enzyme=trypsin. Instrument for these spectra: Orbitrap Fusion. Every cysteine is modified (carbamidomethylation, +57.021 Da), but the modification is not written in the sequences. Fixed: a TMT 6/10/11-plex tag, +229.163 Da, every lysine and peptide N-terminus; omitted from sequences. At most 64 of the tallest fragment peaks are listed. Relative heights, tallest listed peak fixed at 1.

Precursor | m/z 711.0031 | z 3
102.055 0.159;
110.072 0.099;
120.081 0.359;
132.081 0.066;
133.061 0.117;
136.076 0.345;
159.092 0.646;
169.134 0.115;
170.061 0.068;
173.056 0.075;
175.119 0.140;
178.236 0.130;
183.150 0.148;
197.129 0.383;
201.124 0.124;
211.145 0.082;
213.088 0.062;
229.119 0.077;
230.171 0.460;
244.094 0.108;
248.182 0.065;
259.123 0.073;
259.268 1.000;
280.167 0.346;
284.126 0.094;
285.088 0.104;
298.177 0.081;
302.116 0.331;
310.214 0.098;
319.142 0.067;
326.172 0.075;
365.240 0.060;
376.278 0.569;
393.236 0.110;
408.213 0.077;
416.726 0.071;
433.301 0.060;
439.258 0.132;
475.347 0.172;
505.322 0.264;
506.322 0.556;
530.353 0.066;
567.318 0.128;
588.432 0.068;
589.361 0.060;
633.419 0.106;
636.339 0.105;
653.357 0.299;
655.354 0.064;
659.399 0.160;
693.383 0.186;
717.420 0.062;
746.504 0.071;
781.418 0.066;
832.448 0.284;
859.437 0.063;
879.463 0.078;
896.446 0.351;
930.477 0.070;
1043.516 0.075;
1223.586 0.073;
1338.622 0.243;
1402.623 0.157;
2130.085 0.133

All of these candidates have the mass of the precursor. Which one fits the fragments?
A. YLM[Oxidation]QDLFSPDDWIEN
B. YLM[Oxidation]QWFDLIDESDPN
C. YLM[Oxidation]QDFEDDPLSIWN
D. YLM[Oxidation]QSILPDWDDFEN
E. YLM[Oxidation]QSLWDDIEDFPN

C. Matched fragment ions of the b and y series: 6 for A, 5 for B, 9 for C, 5 for D and 5 for E.

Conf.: 99%
Fragment matches: 102.055 = imm(E) | 120.081 = imm(F) | 133.061 = y1 | 136.076 = imm(Y) | 159.092 = imm(W) | 230.171 = intact tag | 280.167 = internal-PLS-H2O | 298.177 = internal-PLS | 302.116 = y2-NH3 | 319.142 = y2 | 326.172 = internal-DPL | 365.240 = a1 | 393.236 = b1 | 506.322 = b2 | 589.361 = b3-CH4SO | 653.357 = b3 | 717.420 = b4-CH4SO | 781.418 = b4 | 832.448 = b5-CH4SO | 896.446 = b5 | 1043.516 = b6 | 1223.586 = b8-CH4SO | 1338.622 = b9-CH4SO | 1402.623 = b9